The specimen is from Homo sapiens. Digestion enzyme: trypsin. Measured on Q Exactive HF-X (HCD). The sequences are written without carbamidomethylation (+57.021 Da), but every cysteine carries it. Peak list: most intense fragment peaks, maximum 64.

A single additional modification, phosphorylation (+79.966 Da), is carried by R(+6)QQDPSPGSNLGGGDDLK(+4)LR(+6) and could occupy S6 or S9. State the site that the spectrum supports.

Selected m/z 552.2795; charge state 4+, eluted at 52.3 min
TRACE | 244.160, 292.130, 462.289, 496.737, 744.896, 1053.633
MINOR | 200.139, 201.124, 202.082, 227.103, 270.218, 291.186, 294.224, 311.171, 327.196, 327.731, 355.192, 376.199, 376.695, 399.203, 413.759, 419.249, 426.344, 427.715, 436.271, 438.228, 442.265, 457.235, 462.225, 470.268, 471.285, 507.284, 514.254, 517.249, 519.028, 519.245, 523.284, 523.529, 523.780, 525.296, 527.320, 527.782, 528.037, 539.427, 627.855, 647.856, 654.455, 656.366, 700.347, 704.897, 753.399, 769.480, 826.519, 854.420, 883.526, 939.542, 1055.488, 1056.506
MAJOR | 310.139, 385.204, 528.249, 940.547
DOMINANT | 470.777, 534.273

Modified at S6: R(+6)QQDPS(ph)PGSNLGGGDDLK(+4)LR(+6). Placement on S6 fits y14+++ at 470.268, y12++ at 627.855 and y13++ at 656.366; placement on S9 does not.

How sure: very high
Ions assigned: {"y2": 294.224, "y3": 426.344, "y4": 539.427, "y4++": 270.218, "y5": 654.455, "y5++": 327.731, "y6": 769.480, "y7++": 413.759, "y8": 883.526, "y8++": 442.265, "y9": 940.547, "y9++": 470.777, "y10": 1053.633, "y10++": 527.320, "y12++": 627.855, "y13++": 656.366, "y14++": 704.897, "y14+++": 470.268, "b2": 291.186, "b3": 419.249, "b4": 534.273, "y13-NH3++": 647.856, "b3-H2O++": 201.124, "b4-NH3": 517.249, "b6-H3PO4": 700.347, "b7-H3PO4++": 399.203, "b8-H3PO4": 854.420, "b8-H3PO4++": 427.715, "b10-H3PO4": 1055.488, "b10-H3PO4++": 528.249, "p-H3PO4++++": 527.782, "int(SN)": 202.082, "p-H3PO4++++ isotope": 528.037}